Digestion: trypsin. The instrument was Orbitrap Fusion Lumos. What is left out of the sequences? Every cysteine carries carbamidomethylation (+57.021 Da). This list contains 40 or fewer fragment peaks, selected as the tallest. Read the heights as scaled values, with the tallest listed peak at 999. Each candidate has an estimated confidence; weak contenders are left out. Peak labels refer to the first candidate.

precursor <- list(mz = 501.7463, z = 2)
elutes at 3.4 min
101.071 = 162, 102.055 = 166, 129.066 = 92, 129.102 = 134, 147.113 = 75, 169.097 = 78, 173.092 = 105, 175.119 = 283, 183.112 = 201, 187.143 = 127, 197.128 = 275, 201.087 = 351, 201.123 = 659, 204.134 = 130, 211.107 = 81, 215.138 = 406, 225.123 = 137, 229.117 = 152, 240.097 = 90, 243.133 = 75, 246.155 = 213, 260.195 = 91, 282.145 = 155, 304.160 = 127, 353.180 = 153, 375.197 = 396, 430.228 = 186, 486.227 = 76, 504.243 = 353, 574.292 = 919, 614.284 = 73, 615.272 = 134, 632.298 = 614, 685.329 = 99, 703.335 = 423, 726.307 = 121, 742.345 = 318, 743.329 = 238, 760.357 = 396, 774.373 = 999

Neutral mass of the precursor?
1001.478 Da [(m/z − 1.00728) × 2].

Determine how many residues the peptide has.
Its length is 8 residues.

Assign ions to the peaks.
  175.12 y1
  304.16 y2
  375.20 y3
  504.24 y4
  632.30 y5
  760.36 y6
  243.13 b2
  486.23 y4-H2O
  614.28 y5-H2O
  615.27 y5-NH3
  742.35 y6-H2O
  743.33 y6-NH3
  225.12 b2-H2O
  353.18 b3-H2O
  102.06 a1
  215.14 a2
  173.09 internal EA-CO
  201.09 internal EA
  101.07 immonium Q

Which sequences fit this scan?
ELQQEAER
Match confidence: 99%

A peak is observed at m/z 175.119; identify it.
mz=175.119; ion=y1; description=the last residue (R), charge 1+

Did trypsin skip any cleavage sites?
None present.

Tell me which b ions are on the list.
b2.